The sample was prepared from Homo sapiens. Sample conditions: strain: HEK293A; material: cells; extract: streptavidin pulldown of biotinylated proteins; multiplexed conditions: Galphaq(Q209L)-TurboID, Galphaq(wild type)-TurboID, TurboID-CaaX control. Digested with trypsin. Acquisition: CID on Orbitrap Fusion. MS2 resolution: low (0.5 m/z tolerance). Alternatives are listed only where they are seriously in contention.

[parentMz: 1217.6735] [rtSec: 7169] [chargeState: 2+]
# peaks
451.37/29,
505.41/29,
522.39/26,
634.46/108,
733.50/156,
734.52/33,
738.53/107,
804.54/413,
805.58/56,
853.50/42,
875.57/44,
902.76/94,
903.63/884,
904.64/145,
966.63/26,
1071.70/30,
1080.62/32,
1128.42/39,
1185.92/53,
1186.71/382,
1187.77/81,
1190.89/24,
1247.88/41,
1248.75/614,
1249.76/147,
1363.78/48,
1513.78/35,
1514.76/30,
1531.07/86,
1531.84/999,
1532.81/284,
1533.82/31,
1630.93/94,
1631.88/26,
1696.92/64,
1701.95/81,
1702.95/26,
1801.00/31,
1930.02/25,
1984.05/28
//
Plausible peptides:
* (tmtpro)-TVEVAVPADPANLDSEAK(tmtpro) [near certain, 99%]
Molecular formula: C94[13C]14H178N22[15N]4O36
Theoretical neutral mass: 2433.3248 Da
Error: +3.1 ppm
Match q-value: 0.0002
Measured neutral mass: 2433.332 Da
Order not shown by the fragments: T1-V2, P7-A8, P10-A11, S15-E16
Assignments:
- 451.37: y1
- 522.39: y2
- 634.46: b3
- 733.50: b4
- 734.52: b4 isotope
- 738.53: y4
- 804.54: b5
- 805.58: b5 isotope
- 853.50: y5
- 875.57: a6
- 903.63: b6
- 904.64: b6 isotope
- 966.63: y6
- 1071.70: b8
- 1080.62: y7
- 1186.71: b9
- 1187.77: b9 isotope
- 1248.75: y9
- 1249.76: y9 isotope
- 1363.78: y10
- 1513.78: y12-H2O
- 1531.84: y12
- 1532.81: y12 isotope
- 1630.93: y13
- 1631.88: y13 isotope
- 1696.92: b14
- 1701.95: y14
- 1702.95: y14 isotope
- 1801.00: y15
- 1930.02: y16
- 1984.05: b17